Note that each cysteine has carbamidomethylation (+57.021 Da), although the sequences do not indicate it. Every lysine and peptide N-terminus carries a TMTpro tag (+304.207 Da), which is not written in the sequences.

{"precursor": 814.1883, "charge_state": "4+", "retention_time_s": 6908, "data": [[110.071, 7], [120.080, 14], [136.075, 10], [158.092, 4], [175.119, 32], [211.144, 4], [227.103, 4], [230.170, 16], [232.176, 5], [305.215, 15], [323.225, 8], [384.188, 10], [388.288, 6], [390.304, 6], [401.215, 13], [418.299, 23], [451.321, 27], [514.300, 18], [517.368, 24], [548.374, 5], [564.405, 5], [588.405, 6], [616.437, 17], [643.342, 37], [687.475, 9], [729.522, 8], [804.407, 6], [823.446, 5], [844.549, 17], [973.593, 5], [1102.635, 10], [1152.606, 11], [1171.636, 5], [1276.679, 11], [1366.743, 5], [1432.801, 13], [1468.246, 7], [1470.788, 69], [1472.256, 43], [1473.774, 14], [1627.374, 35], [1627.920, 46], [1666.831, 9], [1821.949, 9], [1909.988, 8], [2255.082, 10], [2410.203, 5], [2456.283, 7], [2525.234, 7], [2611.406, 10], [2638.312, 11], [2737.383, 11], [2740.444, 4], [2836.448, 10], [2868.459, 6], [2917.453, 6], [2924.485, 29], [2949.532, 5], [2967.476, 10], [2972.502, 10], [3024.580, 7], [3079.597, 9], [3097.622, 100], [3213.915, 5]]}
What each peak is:
y1-NH3 158.09
y1 175.12
tag ion 305.22
y3-NH3 384.19
a1 390.30
y3 401.22
b1 418.30
y4 514.30
b2 517.37
b3 616.44
y5 643.34
b4 729.52
b5 844.55
b6 973.59
b7 1102.64
y9 1432.80
parent²⁺ 1627.37
b14 1821.95
y14 1909.99
y18 2410.20
y19 2525.23
b18 2611.41
y20 2638.31
y21 2737.38
b19 2740.44
y22 2836.45
Potential peptides:
#1 LVVLDEELEGVSPDELKDELPER + a sodium ion in place of a proton (+21.982 Da) (site open), 90%
Species: Mus musculus
Observed mass: 3252.724 Da

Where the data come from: This one is from Mus musculus. Conditions of this sample: material: chondrocytes; extract: total protein (unenriched); fraction: 05. The proteins were cleaved with trypsin. Source instrument: Orbitrap Fusion Lumos.